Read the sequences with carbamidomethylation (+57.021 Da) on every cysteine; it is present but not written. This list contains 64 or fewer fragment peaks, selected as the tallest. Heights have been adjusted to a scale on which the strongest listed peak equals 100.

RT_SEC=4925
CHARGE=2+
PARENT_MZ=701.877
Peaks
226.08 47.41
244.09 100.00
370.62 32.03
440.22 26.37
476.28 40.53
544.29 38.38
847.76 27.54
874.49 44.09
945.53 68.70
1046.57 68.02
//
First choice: ENITAGDIITIDK (high, 90%)
Calculated mass: 1401.7351 Da
Intensity explained: 80%
Backbone bonds with an ion: 5 of 12
From protein: RuvB-like helicase (BV898_01518, A0A1W0XAN0)
Observed mass: 1401.739 Da
Order not shown by the fragments: E1-N2, G6-I9, T10-K13
Marked peaks: 476.28 = y4, 874.49 = y8, 945.53 = y9, 1046.57 = y10, 244.09 = b2, 226.08 = b2-H2O, 440.22 = b4-H2O

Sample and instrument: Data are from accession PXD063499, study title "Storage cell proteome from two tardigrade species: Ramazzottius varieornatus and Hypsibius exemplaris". The study's record names Ramazzottius varieornatus and Hypsibius exemplaris. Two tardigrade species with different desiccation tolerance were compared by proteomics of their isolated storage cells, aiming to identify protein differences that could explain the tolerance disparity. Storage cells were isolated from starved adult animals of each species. Recorded for this sample: material: storage cells; treatment: starved 48 h. Protein cleavage by trypsin. These are HCD spectra acquired on Orbitrap Exploris 480.